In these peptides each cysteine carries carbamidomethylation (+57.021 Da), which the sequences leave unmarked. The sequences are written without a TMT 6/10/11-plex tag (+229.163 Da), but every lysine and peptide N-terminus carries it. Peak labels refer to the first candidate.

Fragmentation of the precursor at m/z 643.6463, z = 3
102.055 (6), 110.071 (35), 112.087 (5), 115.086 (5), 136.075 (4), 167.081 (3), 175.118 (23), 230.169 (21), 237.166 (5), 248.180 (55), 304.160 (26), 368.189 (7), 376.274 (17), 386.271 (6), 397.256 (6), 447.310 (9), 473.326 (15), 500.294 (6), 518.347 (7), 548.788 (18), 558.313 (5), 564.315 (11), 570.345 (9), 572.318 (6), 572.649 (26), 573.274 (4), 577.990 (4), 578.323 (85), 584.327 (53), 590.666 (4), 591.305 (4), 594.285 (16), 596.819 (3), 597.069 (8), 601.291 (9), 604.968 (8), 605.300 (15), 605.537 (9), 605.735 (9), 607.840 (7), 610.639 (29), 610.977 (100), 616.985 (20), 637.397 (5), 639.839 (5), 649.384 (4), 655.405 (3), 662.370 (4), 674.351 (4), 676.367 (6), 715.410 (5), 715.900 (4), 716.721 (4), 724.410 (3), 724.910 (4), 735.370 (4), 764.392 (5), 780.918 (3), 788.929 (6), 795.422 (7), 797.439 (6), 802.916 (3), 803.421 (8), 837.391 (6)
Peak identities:
175.12: y1 +R
304.16: y2 +E
601.29: y5 +PAE
548.79: y9^2+
386.27: b1 +R
639.84: y11-H3PO4^2+
735.37: b4-H3PO4
368.19: b4-H3PO4^2+
764.39: b11-H3PO4^2+
610.98: precursor-H3PO4^3+
102.06: imm E
112.09: imm R-NH3
230.17: tag ion
Plausible peptides:
1. RS(ph)LS(ph)PIERPAEER	firm
Modified residues: phosphorylation on S2 and phosphorylation on S4
Elemental formula: C72[13C]4H132N23[15N]O30P2
Monoisotopic mass: 1927.9121 Da
Precursor error: +2.6 ppm
Matched intensity: 28%
Backbone bonds with an ion: 5 of 12
Species: Danio rerio
Order not fixed by the main ion series: S2-S4, P5-R8, P9-E11

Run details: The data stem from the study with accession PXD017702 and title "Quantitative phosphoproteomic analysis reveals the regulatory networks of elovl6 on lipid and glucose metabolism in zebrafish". Taxon: Danio rerio. The proteins underwent trypsin digestion. The instrument in this experiment was Q Exactive Plus; ions were fragmented by HCD.